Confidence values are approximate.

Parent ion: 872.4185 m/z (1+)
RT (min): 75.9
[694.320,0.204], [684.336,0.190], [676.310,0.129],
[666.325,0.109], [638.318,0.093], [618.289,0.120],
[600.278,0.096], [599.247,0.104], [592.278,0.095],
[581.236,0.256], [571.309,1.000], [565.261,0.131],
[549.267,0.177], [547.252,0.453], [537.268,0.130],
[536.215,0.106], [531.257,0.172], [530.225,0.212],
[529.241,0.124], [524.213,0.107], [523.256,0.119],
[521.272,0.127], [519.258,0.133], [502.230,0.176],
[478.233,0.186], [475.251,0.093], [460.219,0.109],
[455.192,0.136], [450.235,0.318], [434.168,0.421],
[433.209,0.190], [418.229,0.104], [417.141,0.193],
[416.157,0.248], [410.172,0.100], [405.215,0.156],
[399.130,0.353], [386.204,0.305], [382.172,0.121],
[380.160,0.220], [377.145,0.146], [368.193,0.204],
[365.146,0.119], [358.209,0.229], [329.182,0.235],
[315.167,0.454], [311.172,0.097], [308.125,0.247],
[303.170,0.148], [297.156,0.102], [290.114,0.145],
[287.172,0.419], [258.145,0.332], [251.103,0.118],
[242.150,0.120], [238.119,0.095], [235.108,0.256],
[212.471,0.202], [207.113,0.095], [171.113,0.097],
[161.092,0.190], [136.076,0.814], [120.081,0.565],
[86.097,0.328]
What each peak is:
- imm(L/I), 86.097
- imm(F), 120.081
- imm(Y), 136.076
- y2, 161.092
- a2, 207.113
- b2, 235.108
- internal-GLA, 242.150
- internal-SGL, 258.145
- internal-SYG-H2O, 290.114
- internal-SYG, 308.125
- internal-GSGL, 315.167
- internal-SGLA, 329.182
- internal-YGSG, 365.146
- y5, 418.229
- b4, 455.192
- y6, 475.251
- b5-H2O, 524.213
- b6-H2O, 581.236
- b6, 599.247
- y7, 638.318
- b7-H2O, 694.320
Assignment: FSYGSGLAA (confidence 0.99)
Chemical formula: C40H57N9O13 | Error: +4.2 ppm | Cleavages seen: 5 of 8 | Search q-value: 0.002 | Residues whose order the peaks leave open: F1-S2, S5-G6

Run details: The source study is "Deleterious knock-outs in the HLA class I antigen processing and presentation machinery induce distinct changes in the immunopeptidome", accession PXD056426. The material is from Homo sapiens. Recorded for this sample: strain: HAP1; material: cultured cells; extract: HLA class I immunopeptides (W6/32 immunoprecipitation). Protease: none. Instrument = Q Exactive HF; fragmentation = HCD.